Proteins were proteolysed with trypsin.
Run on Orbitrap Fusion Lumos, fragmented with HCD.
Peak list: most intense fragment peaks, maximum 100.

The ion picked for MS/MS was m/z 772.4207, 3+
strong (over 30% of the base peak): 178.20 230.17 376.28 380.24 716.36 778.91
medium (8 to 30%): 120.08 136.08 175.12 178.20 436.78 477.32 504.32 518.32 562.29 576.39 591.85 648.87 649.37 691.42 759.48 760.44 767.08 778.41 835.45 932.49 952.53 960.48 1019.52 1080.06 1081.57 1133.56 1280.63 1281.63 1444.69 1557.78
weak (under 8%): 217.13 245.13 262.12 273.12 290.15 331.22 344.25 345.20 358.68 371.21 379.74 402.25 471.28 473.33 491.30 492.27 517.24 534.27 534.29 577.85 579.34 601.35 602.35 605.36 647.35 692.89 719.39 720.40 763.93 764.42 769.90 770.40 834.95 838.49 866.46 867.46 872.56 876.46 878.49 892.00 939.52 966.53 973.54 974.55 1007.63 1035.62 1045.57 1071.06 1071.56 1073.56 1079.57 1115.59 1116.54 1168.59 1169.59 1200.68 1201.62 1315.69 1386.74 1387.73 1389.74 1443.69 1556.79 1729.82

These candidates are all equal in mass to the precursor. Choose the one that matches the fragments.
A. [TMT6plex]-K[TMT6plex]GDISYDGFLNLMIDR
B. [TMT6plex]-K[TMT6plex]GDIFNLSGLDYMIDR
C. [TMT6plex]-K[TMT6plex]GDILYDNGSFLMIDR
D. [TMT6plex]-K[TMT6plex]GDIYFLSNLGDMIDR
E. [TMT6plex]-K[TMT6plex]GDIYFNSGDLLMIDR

E. Compare the matched b and y ions: 12 for A, 10 for B, 12 for C, 15 for D and 21 for E.

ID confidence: high
Labelled peaks: 175.12 [y1+], 290.15 [y2+], 534.27 [y4+], 647.35 [y5+], 760.44 [y6+], 932.49 [y8+], 1019.52 [y9+], 1133.56 [y10+], 1280.63 [y11+], 1443.69 [y12+], 1556.79 [y13+], 759.48 [b3+], 380.24 [b3++], 872.56 [b4+], 436.78 [b4++], 1035.62 [b5+], 518.32 [b5++], 591.85 [b6++], 648.87 [b7++], 778.41 [b10++], 834.95 [b11++], 273.12 [y2-NH3+], 517.24 [y4-NH3+], 1116.54 [y10-NH3+], 769.90 [b10-NH3++], 1007.63 [a5+], 120.08 [immonium F], 136.08 [immonium Y], 230.17 [tag ion], 649.37 [b7++ 13C], 770.40 [b10-NH3++ 13C], 1281.63 [y11+ 13C], 1444.69 [y12+ 13C], 1557.78 [y13+ 13C]